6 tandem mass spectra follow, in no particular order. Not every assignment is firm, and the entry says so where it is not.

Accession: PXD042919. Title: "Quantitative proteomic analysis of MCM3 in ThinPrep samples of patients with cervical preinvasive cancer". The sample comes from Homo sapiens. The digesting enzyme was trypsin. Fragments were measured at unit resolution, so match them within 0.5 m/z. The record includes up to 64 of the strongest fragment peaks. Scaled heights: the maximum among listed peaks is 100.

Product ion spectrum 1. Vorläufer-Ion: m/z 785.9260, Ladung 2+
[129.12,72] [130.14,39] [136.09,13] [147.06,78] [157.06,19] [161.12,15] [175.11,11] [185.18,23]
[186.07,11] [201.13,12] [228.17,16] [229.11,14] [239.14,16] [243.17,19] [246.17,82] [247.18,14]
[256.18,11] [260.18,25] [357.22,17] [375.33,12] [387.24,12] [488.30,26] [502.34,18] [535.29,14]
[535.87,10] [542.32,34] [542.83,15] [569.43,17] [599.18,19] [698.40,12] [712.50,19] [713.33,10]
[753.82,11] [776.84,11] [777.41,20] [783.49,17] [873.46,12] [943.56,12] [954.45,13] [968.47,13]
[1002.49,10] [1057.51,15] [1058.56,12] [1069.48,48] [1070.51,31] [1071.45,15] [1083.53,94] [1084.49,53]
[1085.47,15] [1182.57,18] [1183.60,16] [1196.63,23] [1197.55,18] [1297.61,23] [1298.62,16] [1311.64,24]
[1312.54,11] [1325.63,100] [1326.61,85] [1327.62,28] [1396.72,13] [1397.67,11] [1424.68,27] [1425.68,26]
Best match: no peptide assigned

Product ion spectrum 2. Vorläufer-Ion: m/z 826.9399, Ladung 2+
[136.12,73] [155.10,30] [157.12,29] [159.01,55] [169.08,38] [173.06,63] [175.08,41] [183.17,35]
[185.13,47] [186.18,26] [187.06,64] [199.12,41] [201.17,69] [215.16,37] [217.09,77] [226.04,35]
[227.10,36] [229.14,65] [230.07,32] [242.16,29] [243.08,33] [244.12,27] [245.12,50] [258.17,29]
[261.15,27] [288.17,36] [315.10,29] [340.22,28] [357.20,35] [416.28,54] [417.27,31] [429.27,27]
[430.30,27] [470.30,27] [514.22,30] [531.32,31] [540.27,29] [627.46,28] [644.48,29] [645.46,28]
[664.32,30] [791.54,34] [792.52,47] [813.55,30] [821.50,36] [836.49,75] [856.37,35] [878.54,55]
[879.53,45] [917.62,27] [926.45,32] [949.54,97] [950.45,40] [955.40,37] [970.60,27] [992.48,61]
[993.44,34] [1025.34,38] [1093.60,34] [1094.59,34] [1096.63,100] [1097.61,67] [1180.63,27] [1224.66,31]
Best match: SLNNQFASFIDK[+14.0157]VR - 0.80; something unlisted - 0.20
Fragment matches: y1 at 175.08, y3 at 416.28, y4 at 531.32, y5 at 644.48, y6 at 791.54, y7 at 878.54, y8 at 949.54, y9 at 1096.63, y10 at 1224.66, b2 at 201.17, b3 at 315.10, b4 at 429.27, y1-H2O at 157.12, y4-NH3 at 514.22, y5-NH3 at 627.46, b5-NH3 at 540.27, a2 at 173.06, y8 M+1 at 950.45, y9 M+1 at 1097.61

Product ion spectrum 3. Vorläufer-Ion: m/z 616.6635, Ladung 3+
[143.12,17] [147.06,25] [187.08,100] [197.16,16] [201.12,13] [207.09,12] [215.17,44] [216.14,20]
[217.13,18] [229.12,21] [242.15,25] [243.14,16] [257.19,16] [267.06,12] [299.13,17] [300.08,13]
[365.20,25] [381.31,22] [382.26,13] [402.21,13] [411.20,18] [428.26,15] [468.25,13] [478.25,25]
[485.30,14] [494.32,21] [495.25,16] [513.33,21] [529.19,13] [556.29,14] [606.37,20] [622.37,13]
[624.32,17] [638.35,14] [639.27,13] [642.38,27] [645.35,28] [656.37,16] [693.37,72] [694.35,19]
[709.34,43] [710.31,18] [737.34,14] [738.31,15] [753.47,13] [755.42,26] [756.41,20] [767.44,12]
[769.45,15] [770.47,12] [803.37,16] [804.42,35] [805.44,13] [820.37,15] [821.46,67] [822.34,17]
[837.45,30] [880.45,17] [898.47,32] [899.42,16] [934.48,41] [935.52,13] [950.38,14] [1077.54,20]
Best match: TLQGLEIE[+14.0157]LQSQLSM[+15.9949]K - 0.40; TLQGLE[+14.0157]IELQSQLSM[+15.9949]K - 0.25; TIQGLE[+14.0157]IELQSQLSM[+15.9949]K - 0.25
Fragment matches (top candidate): y1 at 147.06, y3 at 381.31, y4 at 494.32, y5 at 622.37, y6 at 709.34, y7 at 837.45, y13^2 at 753.47, b2 at 215.17, b5 at 513.33, b6 at 642.38, b7 at 755.42, b8 at 898.47, y7-NH3 at 820.37, b2-H2O at 197.16, b6-H2O at 624.32, a2 at 187.08, a5 at 485.30, y6 M+1 at 710.31, b8 M+1 at 899.42

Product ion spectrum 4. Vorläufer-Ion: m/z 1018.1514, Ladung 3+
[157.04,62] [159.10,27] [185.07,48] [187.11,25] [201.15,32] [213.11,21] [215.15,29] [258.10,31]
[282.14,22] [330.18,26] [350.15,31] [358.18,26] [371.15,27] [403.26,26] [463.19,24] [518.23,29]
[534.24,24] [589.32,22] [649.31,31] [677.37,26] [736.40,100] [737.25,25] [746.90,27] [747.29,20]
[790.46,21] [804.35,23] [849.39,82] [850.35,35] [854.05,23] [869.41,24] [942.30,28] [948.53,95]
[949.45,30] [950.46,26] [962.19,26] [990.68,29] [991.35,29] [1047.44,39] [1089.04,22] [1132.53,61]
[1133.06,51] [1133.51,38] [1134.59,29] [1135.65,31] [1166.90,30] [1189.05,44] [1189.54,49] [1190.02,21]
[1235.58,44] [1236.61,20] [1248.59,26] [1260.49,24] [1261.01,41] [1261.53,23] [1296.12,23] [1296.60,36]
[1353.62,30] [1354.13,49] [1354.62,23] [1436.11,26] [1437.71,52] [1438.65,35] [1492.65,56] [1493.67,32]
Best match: ALYDAE[+14.0157]LSQMQTHISDTSVVLSMDNNR - 0.85; something unlisted - 0.15
Fragment matches: y3 at 403.26, y4 at 518.23, y5 at 649.31, y6 at 736.40, y7 at 849.39, y8 at 948.53, y9 at 1047.44, y10 at 1134.59, y11 at 1235.58, y13 at 1437.71, y21^2 at 1189.05, y22^2 at 1260.49, y24^2 at 1353.62, b2 at 185.07, b4 at 463.19, b5 at 534.24, b6 at 677.37, b7 at 790.46, b3-H2O at 330.18, y1-H2O or a2 at 157.04, y6 M+1 at 737.25, y7 M+1 at 850.35, y8 M+1 at 949.45, y11 M+1 at 1236.61, y13 M+1 at 1438.65

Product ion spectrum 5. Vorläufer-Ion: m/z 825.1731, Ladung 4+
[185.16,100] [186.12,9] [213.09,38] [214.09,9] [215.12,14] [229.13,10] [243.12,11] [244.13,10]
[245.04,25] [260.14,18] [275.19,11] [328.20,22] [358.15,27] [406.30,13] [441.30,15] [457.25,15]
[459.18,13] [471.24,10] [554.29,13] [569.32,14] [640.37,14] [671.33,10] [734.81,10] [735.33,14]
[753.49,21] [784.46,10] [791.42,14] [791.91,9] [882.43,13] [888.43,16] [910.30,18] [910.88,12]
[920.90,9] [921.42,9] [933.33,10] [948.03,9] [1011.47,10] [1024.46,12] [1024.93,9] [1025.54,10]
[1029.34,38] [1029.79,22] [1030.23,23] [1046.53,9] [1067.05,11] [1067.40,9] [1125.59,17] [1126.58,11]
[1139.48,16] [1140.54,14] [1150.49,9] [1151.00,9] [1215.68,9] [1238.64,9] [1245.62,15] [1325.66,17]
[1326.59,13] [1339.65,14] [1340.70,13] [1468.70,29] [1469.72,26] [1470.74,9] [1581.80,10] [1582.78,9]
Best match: unidentified

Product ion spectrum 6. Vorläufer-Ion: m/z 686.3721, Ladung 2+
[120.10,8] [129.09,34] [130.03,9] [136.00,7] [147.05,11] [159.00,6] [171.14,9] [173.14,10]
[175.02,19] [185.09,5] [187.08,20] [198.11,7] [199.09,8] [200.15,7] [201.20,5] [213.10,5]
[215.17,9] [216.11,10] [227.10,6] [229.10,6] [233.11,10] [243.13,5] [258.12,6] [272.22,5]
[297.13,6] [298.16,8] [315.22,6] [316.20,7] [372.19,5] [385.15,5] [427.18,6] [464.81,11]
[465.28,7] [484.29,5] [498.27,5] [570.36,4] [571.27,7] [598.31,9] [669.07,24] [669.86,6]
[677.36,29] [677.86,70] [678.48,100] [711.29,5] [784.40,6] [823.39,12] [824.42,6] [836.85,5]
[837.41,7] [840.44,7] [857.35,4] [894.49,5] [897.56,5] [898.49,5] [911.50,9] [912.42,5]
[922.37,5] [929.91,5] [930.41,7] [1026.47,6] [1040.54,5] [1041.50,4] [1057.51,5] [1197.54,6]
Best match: unassigned